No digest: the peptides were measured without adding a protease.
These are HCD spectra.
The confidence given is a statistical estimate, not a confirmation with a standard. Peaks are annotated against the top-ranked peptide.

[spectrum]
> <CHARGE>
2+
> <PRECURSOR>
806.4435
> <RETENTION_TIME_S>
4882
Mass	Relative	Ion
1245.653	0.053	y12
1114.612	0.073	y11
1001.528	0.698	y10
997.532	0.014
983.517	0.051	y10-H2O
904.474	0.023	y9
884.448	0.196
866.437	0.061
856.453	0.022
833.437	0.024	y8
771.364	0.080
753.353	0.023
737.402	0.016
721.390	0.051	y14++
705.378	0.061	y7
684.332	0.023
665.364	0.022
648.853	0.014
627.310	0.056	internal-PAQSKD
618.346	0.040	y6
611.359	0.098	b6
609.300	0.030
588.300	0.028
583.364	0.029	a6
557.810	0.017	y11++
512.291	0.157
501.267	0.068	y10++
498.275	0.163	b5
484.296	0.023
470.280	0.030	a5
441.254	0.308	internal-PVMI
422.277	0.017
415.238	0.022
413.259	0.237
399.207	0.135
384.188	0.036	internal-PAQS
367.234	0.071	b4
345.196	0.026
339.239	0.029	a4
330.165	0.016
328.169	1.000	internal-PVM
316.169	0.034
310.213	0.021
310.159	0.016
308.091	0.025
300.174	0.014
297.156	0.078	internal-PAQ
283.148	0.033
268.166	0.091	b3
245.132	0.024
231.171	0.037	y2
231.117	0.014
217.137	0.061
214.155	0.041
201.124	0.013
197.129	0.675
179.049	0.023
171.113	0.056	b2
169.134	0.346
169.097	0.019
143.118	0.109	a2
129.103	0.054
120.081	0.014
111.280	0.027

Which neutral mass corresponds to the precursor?
In daltons, 1610.872, from (m/z − 1.00728) × 2.

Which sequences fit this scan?
#1 AVPVMIPAQSKDGSIV | almost certain

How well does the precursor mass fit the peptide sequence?
Against the calculated m/z of 806.4424, the error is +1.4 ppm.

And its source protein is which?
Coxsackievirus and adenovirus receptor homolog (Cxadr, P97792), residues 350 to 365.